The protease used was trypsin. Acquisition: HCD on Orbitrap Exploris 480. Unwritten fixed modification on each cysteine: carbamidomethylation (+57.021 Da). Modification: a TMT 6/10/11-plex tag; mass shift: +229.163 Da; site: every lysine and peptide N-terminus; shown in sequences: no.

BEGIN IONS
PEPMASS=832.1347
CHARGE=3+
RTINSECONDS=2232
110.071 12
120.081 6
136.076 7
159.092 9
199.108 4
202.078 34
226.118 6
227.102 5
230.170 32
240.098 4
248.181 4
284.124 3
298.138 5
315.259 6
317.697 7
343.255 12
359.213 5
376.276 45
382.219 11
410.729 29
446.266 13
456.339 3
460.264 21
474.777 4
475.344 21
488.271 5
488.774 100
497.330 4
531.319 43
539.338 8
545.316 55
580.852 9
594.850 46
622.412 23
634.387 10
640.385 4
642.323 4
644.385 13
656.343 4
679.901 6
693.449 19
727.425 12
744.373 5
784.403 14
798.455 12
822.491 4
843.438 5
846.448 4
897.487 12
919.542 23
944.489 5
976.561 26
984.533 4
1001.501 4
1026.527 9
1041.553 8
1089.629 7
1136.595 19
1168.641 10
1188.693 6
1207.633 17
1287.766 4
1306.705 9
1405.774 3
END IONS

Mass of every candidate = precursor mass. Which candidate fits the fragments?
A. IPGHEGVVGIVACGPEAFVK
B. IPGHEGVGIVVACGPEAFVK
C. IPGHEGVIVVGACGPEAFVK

Answer: B

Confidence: 99%
Peak annotations: 110.071 [imm(H)] | 120.081 [imm(F)] | 199.108 [int PE-CO] | 227.102 [int PE] | 230.170 [tag ion] | 284.124 [int GPE] | 298.138 [int PEA] | 315.259 [a1] | 317.697 [b4^2] | 343.255 [b1] | 376.276 [y1] | 382.219 [b5^2] | 410.729 [b6^2] | 460.264 [b7^2] | 475.344 [y2] | 488.774 [b8^2] | 497.330 [b3] | 545.316 [b9^2] | 594.850 [b10^2] | 622.412 [y3] | 634.387 [b4] | 644.385 [b11^2] | 679.901 [b12^2] | 693.449 [y4] | 822.491 [y5] | 919.542 [y6] | 976.561 [y7] | 1089.629 [b9] | 1136.595 [y8] | 1188.693 [b10] | 1207.633 [y9] | 1287.766 [b11] | 1306.705 [y10] | 1405.774 [y11]